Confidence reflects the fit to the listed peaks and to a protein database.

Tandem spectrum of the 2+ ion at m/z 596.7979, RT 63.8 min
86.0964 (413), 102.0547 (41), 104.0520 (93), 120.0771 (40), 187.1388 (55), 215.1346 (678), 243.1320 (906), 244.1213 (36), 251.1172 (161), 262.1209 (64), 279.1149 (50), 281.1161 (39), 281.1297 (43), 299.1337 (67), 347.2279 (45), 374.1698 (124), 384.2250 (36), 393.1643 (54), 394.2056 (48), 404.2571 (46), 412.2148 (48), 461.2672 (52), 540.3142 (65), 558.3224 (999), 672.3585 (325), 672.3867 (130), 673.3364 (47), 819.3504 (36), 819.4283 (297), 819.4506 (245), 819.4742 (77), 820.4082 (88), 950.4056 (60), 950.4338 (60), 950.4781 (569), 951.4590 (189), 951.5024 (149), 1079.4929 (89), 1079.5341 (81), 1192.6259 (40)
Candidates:
#1 LEMFNPGGSIK, 0.99
Error: -12.2 ppm
Share of listed intensity explained: 77%
Backbone bonds with an ion: 8 of 10
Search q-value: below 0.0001
Measured neutral mass: 1191.581 Da
Fragment annotation:
86.0964 413 L/I immonium
102.0547 41 E immonium
104.0520 93 M immonium
120.0771 40 F immonium
187.1388 55 n/a
215.1346 678 a2
243.1320 906 b2
244.1213 36 n/a
251.1172 161 int MF-CO
262.1209 64 int FN
279.1149 50 int MF
281.1161 39 n/a
281.1297 43 n/a
299.1337 67 int PGGS
347.2279 45 y3
374.1698 124 b3
384.2250 36 n/a
393.1643 54 n/a
394.2056 48 n/a
404.2571 46 y4
412.2148 48 int PGGSI
461.2672 52 y5
540.3142 65 y6-H2O
558.3224 999 y6
672.3585 325 y7
672.3867 130 n/a
673.3364 47 n/a
819.3504 36 n/a
819.4283 297 y8
819.4506 245 n/a
819.4742 77 n/a
820.4082 88 n/a
950.4056 60 n/a
950.4338 60 n/a
950.4781 569 y9
951.4590 189 n/a
951.5024 149 n/a
1079.4929 89 n/a
1079.5341 81 y10
1192.6259 40 n/a

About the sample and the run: The study characterizes membrane vesicles shed by Lactobacillus species and compares the protein content of purified vesicles with that of the producing cell pellets. Vesicles and pellets were harvested at 60 h from anaerobic MRS cultures in biological triplicate and analysed by shotgun proteomics. Conditions of this sample: organism: Lactobacillus reuteri; strain: ATCC 23272; material: cell pellet; time: 60 h growth; medium: MRS broth, anaerobic. For digestion, trypsin was used. Mass spectrometer: TripleTOF 5600.